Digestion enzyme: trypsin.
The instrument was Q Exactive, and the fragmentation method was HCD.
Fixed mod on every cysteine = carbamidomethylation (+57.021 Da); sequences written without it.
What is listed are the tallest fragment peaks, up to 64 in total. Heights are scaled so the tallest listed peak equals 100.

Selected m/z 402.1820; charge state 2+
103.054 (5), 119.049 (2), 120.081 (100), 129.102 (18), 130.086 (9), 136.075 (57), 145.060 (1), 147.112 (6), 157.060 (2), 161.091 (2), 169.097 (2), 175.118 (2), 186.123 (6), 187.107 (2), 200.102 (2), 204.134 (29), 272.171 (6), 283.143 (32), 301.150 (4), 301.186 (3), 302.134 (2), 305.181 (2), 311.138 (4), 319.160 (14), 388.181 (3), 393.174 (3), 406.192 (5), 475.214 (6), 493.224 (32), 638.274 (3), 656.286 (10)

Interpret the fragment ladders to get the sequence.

Precursor (2+) at m/z 402.1820: neutral mass 802.349 Da.

The y series is read from the C-terminus and starts from water plus a proton (19.018):
y1 147.112: +128.094 = K
y2 204.134: +57.022 = G
y3 319.160: +115.026 = tentatively D
y4 406.192: +87.032 = S
y5 493.224: +87.032 = S
y6 656.286: +163.062 = Y
Delta mass, final y ion to intact peptide (MH+): 147.07 = F

Reading, N- to C-terminus: FYSS(115.026 Da)GK (unresolved stretches are given as masses).

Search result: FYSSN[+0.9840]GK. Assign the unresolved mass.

The gap of 115.026 is N[+0.9840], calculated 115.027.
Whole peptide: calculated 802.350 Da, measured 802.349.

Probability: 99%
Fragment annotation: immonium F 120.081 | immonium Y 136.075 | a2+ 283.143 | y5+ 493.224 | y2+ 204.134 | y1-H2O+ 129.102 | y3+ 319.160 | y6+ 656.286 | y1-NH3+ 130.086 | y1+ 147.112 | y5-H2O+ 475.214 | y2-H2O+ 186.123 | y4+ 406.192 | y3-H2O+ 301.150 | b2+ 311.138 | prec-H2O++ 393.174 | y6-H2O+ 638.274 | y4-H2O+ 388.181 | y2-NH3+ 187.107 | y3-NH3+ 302.134